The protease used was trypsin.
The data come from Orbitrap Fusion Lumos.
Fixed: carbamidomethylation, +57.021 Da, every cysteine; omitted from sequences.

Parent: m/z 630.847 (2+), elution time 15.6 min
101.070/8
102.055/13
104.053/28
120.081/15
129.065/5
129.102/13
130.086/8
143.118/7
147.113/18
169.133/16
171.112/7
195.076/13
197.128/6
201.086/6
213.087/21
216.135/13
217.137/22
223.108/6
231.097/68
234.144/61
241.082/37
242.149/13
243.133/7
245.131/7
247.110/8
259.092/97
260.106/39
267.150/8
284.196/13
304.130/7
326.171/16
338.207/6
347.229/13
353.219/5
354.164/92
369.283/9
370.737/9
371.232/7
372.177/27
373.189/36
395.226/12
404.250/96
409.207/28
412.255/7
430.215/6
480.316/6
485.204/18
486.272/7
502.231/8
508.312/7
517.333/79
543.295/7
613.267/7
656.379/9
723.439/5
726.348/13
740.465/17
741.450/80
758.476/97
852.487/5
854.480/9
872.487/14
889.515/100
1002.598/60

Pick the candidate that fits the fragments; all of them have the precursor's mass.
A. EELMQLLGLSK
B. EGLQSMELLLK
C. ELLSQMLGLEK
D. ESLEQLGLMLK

A
The b and y ions that match come to 10 for A, 1 for B, 2 for C and 1 for D.

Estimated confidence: firm
Fragment annotation:
- 101.070: immonium Q
- 102.055: a1
- 104.053: immonium M
- 129.102: y1-H2O
- 130.086: y1-NH3
- 143.118: LG-CO internal
- 147.113: y1
- 171.112: LG internal
- 216.135: y2-H2O
- 217.137: LM-CO internal
- 231.097: a2
- 234.144: y2
- 241.082: b2-H2O
- 242.149: QL internal
- 243.133: EL internal
- 245.131: LM internal
- 259.092: b2
- 260.106: MQ internal
- 284.196: LLG internal
- 347.229: y3
- 354.164: b3-H2O
- 370.737: y7-H2O++
- 371.232: y7-NH3++
- 372.177: b3
- 373.189: LMQ internal
- 404.250: y4
- 412.255: QLLG internal
- 485.204: b4-H2O
- 486.272: LMQL internal
- 502.231: ELMQ internal
- 517.333: y5
- 613.267: b5-H2O
- 726.348: b6-H2O
- 740.465: y7-H2O
- 741.450: y7-NH3
- 758.476: y7
- 872.487: y8-NH3
- 889.515: y8
- 1002.598: y9